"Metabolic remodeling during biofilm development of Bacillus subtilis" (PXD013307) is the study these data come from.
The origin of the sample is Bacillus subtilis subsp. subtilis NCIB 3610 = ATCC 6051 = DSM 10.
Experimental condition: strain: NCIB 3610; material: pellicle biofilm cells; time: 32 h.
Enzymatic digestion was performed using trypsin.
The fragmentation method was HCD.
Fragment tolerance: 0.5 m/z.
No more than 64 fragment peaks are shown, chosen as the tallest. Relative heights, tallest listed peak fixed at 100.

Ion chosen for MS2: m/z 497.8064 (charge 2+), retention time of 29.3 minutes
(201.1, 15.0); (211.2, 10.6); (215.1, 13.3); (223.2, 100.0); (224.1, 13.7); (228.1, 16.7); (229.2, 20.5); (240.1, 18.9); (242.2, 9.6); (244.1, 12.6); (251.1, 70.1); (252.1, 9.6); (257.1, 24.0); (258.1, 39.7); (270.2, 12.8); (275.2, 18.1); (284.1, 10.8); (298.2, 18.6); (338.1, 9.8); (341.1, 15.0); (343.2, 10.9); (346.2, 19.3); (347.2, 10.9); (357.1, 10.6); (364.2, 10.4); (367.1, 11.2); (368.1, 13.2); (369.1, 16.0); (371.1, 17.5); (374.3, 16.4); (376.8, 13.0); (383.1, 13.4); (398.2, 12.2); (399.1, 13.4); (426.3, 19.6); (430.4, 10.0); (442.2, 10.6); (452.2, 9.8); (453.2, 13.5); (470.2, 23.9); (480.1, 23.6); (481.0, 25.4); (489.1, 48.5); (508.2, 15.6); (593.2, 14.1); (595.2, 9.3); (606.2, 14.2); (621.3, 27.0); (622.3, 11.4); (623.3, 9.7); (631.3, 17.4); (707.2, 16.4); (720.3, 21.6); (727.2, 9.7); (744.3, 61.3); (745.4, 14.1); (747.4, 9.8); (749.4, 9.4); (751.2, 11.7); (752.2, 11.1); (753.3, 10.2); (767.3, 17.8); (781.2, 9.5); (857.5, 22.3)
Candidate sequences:
  HILSGLVQK [99%]
Modified residues: none
Elemental formula: C45H79N13O12
Theoretical neutral mass: 993.5971 Da
Error: +1.1 ppm
From protein: Tyrosine recombinase XerC (xerC, P39776)
Protein's organism: Bacillus subtilis
Stretches of unproven order: S4-G5, Q8-K9
Fragment ions: 223.2 [a2] | 251.1 [b2] | 257.1 [y2-H2O] | 258.1 [y2-NH3] | 275.2 [y2] | 346.2 [b3-H2O] | 364.2 [b3] | 374.3 [y3] | 489.1 [precursor-H2O^2] | 508.2 [b5] | 621.3 [b6] | 622.3 [b6 13C] | 631.3 [y6] | 720.3 [b7] | 744.3 [y7] | 745.4 [y7 13C] | 857.5 [y8]